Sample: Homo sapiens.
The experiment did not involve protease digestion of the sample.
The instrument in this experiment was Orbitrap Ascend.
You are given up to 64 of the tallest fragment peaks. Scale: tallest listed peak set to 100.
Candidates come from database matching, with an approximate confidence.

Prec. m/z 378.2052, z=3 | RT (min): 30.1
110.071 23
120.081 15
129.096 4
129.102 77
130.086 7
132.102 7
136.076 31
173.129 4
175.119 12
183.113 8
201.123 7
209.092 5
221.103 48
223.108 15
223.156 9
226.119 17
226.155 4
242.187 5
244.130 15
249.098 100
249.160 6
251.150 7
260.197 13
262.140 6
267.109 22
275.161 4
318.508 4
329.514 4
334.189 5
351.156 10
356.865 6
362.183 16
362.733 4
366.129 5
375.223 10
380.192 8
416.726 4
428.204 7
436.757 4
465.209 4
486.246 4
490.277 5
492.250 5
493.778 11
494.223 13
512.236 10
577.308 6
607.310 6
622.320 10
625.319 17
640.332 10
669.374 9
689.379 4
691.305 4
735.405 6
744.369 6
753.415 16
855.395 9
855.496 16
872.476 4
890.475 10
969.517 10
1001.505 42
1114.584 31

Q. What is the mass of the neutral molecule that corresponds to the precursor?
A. 1131.594 Da. Working: subtract the proton mass 1.00728 from the m/z, then multiply by 3.

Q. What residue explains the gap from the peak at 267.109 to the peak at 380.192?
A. The gap is 113.083, which matches leucine or isoleucine (L/I), residue mass 113.084.

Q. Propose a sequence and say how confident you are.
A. EHIKSYDKI
Estimated confidence: 0.99

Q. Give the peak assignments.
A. b2-H2O 249.10, b8 1001.51, imm. Y 136.08, imm. H 110.07, b2 267.11, y5 625.32, y6 753.42, b3-H2O 362.18, int. DK 244.13, int. KSYD 494.22, y2 260.20, y3 375.22, int. HI-CO 223.16, b7-H2O 855.40, b3 380.19, y1 132.10, int. HI 251.15, b7-H2O^2 428.20, y5-H2O 607.31, y6-H2O 735.41, b5-H2O 577.31, y2-H2O 242.19, int. SYD 366.13, b4-H2O 490.28, b8-H2O^2 492.25

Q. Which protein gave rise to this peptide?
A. Ras and Rab interactor 3 (RIN3, Q8TB24), residues 835 to 843.